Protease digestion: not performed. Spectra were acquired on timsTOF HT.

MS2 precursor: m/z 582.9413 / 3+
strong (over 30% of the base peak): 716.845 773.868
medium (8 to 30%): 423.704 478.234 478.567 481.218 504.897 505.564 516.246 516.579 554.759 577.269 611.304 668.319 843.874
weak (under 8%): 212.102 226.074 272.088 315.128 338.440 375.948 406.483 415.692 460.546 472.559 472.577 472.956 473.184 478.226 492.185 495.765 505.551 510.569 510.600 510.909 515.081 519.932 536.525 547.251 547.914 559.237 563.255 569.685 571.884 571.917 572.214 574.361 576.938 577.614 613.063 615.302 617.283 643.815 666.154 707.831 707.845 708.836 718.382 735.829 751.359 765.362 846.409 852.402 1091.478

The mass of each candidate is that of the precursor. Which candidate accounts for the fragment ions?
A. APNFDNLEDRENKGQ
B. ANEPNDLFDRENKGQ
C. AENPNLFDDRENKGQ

C, which is AENPNLFDDRENKGQ. Match counts for b and y ions: 2 for A, 6 for B and 9 for C.

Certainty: 99%
Marked peaks:
y7	846.409
y7^2	423.704
y8^2	481.218
y9^2	554.759
y10^2	611.304
y11^2	668.319
y12^2	716.845
y12^3	478.234
y13^2	773.868
y13^3	516.246
b3	315.128
y9-17	1091.478
y12-18^2	707.845
y13-17^2	765.362
precursor-18^3	576.938
precursor-17^3	577.269
NP internal	212.102
y12^3 M+1	478.567
y13^3 M+1	516.579